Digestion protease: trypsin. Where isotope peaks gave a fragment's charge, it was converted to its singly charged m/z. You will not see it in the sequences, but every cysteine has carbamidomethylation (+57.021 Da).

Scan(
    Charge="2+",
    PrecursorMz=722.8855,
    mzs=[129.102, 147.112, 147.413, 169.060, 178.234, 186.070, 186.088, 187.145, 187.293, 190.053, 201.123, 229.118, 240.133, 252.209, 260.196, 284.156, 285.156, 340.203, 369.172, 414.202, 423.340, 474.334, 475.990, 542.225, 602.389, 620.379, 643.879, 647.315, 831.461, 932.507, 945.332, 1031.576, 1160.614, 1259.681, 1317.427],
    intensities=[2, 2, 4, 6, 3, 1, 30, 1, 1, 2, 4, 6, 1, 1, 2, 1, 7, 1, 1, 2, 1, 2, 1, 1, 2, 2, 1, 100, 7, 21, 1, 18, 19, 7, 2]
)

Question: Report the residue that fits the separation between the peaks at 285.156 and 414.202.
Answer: The spacing comes out at 129.046. That corresponds to glutamate (E), residue mass 129.043.

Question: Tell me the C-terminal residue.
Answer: K (lysine).

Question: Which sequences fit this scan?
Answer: GQVEVTNDGATILK - 99%

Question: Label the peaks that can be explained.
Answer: y1-H2O+ 129.102; y1+ 147.112; b2-NH3+ 169.060; b2+ 186.088; internal VT 201.123; internal VE 229.118; y2+ 260.196; b3+ 285.156; b4+ 414.202; y4+ 474.334; y6+ 602.389; y8+ 831.461; y9+ 932.507; y10+ 1031.576; y11+ 1160.614; y12+ 1259.681

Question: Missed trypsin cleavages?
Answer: Missed sites: 0.